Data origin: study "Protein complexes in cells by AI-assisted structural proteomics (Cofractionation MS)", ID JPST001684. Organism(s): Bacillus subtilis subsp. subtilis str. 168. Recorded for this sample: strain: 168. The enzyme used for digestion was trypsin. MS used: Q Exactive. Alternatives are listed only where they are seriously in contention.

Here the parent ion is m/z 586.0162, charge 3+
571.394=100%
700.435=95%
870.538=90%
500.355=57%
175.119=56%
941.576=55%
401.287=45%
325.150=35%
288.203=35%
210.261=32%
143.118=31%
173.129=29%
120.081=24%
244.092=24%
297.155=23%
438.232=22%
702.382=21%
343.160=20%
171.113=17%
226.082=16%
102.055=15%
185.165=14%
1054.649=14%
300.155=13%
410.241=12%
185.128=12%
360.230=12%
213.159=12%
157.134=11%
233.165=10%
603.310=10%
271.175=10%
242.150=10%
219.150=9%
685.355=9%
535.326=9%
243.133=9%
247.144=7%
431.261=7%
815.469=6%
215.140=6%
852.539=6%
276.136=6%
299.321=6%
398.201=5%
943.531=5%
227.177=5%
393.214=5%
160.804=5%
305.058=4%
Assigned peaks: y1 +R = 175.119; y2 +L = 288.203; y3 +L = 401.287; y4 +V = 500.355; y5 +A = 571.394; y6 +E = 700.435; y8 +GL = 870.538; y9 +A = 941.576; b2 +EN = 244.092; b3 +V = 343.160; b5 +LF = 603.310; b6 +V = 702.382; b7 +L = 815.469; b9 +AG = 943.531; y2-NH3 = 271.175; b2-H2O = 226.082; b3-H2O = 325.150; b4-H2O = 438.232; b6-NH3 = 685.355; a1 = 102.055; GL-CO internal = 143.118; LA-CO internal = 157.134; GL internal = 171.113; LA internal = 185.128; VL-CO internal = 185.165; VL internal = 213.159; LE-CO internal = 215.140; FV-CO internal = 219.150; LL internal = 227.177; LAG internal = 242.150; LE internal = 243.133; FV internal = 247.144; GLE internal = 300.155; VLF internal = 360.230; FVLA internal = 431.261; Imm-F = 120.081
Putative IDs:
  ENVLFVLAGLEAVLLR [0.99]
Modified residues: none
Elemental formula: C82H138N20O22
Calculated mass: 1755.0295 Da
Mass error: -1.5 ppm
Matched intensity: 85%
Cleavages seen: 13 of 15
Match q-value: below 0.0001
Organism: Bacillus subtilis
Precursor neutral mass: 1755.027 Da